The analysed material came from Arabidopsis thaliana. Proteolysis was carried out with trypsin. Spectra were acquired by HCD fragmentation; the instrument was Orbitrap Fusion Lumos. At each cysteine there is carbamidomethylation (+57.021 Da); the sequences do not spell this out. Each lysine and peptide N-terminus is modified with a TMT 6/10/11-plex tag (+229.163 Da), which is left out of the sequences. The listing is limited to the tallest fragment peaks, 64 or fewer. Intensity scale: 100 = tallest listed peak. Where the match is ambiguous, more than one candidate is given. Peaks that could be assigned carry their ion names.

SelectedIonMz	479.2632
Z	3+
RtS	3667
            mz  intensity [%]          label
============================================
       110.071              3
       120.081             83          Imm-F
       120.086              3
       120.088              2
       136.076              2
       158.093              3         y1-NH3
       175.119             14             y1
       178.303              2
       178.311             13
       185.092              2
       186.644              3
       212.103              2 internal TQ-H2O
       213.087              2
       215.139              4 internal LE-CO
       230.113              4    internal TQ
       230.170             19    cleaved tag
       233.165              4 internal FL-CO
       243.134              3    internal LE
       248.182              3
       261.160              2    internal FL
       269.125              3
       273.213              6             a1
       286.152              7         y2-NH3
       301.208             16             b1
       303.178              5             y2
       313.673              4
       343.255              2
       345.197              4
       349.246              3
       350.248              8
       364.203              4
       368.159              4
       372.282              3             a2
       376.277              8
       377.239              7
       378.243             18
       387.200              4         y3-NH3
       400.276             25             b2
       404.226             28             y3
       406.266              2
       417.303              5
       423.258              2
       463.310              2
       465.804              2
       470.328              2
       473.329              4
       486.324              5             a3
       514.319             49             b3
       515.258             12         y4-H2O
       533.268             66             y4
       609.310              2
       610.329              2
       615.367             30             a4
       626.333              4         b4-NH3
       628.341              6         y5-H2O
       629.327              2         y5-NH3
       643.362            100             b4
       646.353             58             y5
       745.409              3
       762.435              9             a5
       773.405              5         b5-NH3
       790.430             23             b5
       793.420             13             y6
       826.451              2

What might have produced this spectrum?
* AVNEFLETQR - 0.99